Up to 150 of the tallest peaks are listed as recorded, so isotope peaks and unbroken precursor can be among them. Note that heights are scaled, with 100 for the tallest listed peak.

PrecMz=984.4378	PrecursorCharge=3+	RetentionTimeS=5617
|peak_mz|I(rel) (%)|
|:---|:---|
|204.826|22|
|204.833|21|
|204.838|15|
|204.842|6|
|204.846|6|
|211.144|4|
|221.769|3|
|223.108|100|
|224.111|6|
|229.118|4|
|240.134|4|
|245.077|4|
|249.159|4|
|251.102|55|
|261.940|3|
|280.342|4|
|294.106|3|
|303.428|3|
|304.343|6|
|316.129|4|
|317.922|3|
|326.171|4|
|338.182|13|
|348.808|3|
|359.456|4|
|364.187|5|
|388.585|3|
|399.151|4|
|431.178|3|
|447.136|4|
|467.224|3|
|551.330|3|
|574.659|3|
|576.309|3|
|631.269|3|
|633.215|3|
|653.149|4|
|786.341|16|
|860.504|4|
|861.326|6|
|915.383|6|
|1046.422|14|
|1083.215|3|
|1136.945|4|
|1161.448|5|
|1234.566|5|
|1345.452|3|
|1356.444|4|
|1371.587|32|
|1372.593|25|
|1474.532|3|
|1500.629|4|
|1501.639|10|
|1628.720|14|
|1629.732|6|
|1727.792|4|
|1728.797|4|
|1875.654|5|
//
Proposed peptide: SYLSDDEWEVVKEPLDMEGFDEYR
Confidence: 0.99
Other possibilities: n/a
PTMs: none
Molecular formula: C131H187N29O47S
Intensity explained: 65%
Bond coverage: 12 of 23
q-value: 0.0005
Specificity: one end was not made by the enzyme
Ion assignments:
- a2, 223.108
- b2, 251.102
- y11, 1371.587
- y11 M+1, 1372.593
- y6, 786.341
- y8, 1046.422
- y13, 1628.720
- y2, 338.182
- a2 M+1, 224.111
- y7, 915.383
- y13 M+1, 1629.732
- b3, 364.187
- y9, 1161.448
- int DE, 245.077
- y12, 1500.629
- int SDDE, 447.136
- int EW, 316.129
- int PL, 211.144
- y14, 1727.792
- int PLD, 326.171
- y14 M+1, 1728.797
- int EV, 229.118
- y3, 467.224
- int LSDD, 431.178

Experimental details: The protease used was trypsin. The experiment used Q Exactive as its mass spectrometer.